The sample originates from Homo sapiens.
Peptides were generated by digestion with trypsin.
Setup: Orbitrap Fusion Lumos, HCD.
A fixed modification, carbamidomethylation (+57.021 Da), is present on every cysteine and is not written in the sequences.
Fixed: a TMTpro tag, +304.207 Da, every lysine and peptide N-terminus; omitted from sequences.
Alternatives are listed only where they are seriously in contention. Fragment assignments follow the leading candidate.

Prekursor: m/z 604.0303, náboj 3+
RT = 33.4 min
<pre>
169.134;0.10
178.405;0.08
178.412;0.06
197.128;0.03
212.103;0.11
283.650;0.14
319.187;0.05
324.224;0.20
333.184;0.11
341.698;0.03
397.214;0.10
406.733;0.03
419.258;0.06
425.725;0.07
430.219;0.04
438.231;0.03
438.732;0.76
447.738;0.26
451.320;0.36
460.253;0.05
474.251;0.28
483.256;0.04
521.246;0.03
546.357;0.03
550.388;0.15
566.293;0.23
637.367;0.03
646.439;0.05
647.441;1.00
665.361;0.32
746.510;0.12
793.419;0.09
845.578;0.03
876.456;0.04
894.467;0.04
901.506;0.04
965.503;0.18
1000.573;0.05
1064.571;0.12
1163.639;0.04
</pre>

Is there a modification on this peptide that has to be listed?
Yes. Mods: oxidation on M2.

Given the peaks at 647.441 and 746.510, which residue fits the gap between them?
Observed 99.069, residue mass 99.068, matched to valine (V).

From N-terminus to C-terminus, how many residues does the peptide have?
11 residues.

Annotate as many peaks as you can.
y1+ (451.32); y2+ (550.39); y3+ (647.44); y3++ (324.22); y4+ (746.51); y5+ (845.58); b1+ (419.26); b2+ (566.29); b3+ (665.36); b4+ (793.42); b5+ (894.47); b6+ (965.50); b7+ (1064.57); b8+ (1163.64); b5-H2O+ (876.46); b6-CH4SO+ (901.51); b7-CH4SO+ (1000.57); a3+ (637.37); internal VP-CO (169.13); internal VP (197.13)

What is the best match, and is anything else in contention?
NM(+15.99)VQTAVVPVK [99%]

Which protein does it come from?
Nuclear inhibitor of protein phosphatase 1 (PPP1R8, Q12972), residues 224 to 234.

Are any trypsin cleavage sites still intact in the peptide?
No, none.

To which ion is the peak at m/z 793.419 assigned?
Peak at m/z 793.419, assigned b4+: the first 4 residues (NMVQ), charge 1+.

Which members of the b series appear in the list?
b1, b2, b3, b4, b5, b6, b7 and b8.